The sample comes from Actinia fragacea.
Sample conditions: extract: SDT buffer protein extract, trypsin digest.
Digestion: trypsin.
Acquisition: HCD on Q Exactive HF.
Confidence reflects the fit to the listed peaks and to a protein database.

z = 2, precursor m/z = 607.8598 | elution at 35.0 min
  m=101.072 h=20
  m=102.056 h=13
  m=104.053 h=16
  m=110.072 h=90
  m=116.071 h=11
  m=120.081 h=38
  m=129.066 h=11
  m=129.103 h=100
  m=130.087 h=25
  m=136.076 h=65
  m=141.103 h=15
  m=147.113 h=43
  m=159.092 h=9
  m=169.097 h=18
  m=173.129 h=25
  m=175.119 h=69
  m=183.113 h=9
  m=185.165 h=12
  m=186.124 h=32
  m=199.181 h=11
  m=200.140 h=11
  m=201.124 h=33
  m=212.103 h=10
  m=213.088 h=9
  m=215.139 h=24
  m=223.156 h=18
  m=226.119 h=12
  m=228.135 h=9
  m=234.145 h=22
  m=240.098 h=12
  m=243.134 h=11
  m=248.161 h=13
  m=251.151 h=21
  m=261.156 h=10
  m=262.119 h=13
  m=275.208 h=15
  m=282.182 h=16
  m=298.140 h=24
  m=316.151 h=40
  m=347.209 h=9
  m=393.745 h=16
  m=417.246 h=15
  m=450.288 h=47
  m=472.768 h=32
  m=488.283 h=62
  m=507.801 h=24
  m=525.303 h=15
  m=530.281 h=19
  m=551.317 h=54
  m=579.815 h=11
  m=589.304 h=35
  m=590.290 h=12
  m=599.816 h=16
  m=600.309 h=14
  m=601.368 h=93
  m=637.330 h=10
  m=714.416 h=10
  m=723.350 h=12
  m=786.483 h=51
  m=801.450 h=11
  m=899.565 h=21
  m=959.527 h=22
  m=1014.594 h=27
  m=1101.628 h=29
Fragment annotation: y(5) = 601.368 | y(1) = 175.119 | y(4) = 488.283 | y(9)++ = 551.317 | y(6) = 786.483 | y(7)++ = 450.288 | b(3) = 316.151 | b(2) = 201.124 | y(9) = 1101.628 | y(8) = 1014.594 | a(2) = 173.129 | b(3)-H2O = 298.140 | y(8)++ = 507.801 | y(7) = 899.565 | y(6)++ = 393.745 | y(3) = 417.246 | immonium E = 102.056 | b(2)-H2O = 183.113
Top candidate: ISDLK[+57.0215]IALER, 0.90
PTMs: carbamidomethylation on K5 | Molecular formula: C53H95N15O17 | Monoisotopic mass: 1213.7030 Da | Backbone bonds with an ion: 8 of 9 | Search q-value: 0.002 | Neutral mass: 1213.705 Da | Order not shown by the fragments: L8-E9